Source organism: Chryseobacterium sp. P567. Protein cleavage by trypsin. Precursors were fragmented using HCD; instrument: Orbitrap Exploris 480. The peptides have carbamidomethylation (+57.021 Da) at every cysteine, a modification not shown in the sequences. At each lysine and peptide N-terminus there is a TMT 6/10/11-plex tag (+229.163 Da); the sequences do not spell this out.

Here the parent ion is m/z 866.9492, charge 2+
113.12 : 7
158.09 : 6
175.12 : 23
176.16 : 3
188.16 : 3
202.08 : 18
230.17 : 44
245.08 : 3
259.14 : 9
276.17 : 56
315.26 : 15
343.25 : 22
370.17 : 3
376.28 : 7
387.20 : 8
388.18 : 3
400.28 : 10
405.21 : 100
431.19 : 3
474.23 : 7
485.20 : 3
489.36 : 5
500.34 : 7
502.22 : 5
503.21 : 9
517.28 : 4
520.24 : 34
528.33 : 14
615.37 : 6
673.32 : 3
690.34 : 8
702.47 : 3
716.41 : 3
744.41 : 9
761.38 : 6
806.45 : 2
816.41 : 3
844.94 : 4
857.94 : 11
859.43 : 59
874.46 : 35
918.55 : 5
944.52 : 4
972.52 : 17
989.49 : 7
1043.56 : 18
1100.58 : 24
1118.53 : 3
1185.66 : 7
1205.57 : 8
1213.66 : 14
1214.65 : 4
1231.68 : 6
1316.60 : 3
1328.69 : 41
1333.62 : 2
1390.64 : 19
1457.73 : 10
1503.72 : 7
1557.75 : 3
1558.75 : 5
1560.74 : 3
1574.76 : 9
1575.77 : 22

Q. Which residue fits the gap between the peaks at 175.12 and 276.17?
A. Gap of 101.05 observed, consistent with residue mass 101.05 for threonine (T).

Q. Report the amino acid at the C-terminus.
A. Arginine, i.e. R.

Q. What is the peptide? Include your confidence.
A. LGQSEDLAGLN(deam)ETR (prob. 99%)

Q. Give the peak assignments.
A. 175.12: y1 | 276.17: y2 | 405.21: y3 | 520.24: y4 | 690.34: y6 | 761.38: y7 | 874.46: y8 | 989.49: y9 | 1118.53: y10 | 1205.57: y11 | 1333.62: y12 | 1390.64: y13 | 343.25: b1 | 400.28: b2 | 528.33: b3 | 615.37: b4 | 744.41: b5 | 859.43: b6 | 972.52: b7 | 1043.56: b8 | 1100.58: b9 | 1213.66: b10 | 1328.69: b11 | 1457.73: b12 | 158.09: y1-NH3 | 259.14: y2-NH3 | 387.20: y3-H2O | 388.18: y3-NH3 | 502.22: y4-H2O | 503.21: y4-NH3 | 673.32: y6-NH3 | 1316.60: y12-NH3 | 315.26: a1 | 500.34: a3 | 716.41: a5 | 1185.66: a10 | 857.94: precursor-H2O^2 | 245.08: ED internal | 230.17: tag ion

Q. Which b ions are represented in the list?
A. b1, b2, b3, b4, b5, b6, b7, b8, b9, b10, b11 and b12.